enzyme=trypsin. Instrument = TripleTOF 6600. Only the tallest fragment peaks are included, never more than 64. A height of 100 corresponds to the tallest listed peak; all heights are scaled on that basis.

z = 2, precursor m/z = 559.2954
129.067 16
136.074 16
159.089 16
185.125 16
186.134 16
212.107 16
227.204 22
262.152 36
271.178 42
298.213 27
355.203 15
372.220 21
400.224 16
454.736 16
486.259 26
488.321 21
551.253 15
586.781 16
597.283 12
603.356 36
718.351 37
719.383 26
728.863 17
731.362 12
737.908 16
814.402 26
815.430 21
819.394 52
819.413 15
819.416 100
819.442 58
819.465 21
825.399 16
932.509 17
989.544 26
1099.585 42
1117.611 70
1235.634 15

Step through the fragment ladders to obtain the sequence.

The precursor appears at m/z 559.2954 with charge 2+; its neutral mass is 1116.576 Da.

Reading from the C-terminal end, the y series starts at water plus a proton (19.018):
y2 262.152: +243.134 = possibly D + K, or R + S
y4 488.321: +226.169 = maybe L/I + L/I
y5 603.356: +115.035 = D
y7 819.416: +216.060 = possibly D + T, or E + S
y8 932.509: +113.093 = L/I
y9 989.544: +57.035 = G
Gap from the last y ion to MH+: 128.04 = possibly Q, or A + G

Reading from the N-terminal end, the b series starts at a proton (1.007):
b? 129.067: +128.060 = possibly Q, or A + G
b? 400.224: +271.157 = a gap, left open

b 400.224 plus y 819.416 differs from the neutral mass plus two protons by 101.05 = T
b 400.224 plus y 603.356 differs from the neutral mass plus two protons by 115.01 = D

Result: [gap 128.060]GLTDD[gap 226.169][gap 243.134], incomplete where a mass is shown. Mass does not tell L from I, so L stands for either.

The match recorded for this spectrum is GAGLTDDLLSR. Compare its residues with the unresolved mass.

- GA: calculated 128.059, observed 128.060
- LL: calculated 226.168, observed 226.169
- SR: calculated 243.133, observed 243.134
Calculated mass 1116.578 Da; observed 1116.576 Da.

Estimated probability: 0.99
Matched peaks: y2 +SR 262.152, y4 +LL 488.321, y5 +D 603.356, y6 +D 718.351, y7 +T 819.416, y8 +L 932.509, y9 +G 989.544, b2 +GA 129.067, b5 +GLT 400.224, y9-H2O++ 486.259, a5 372.220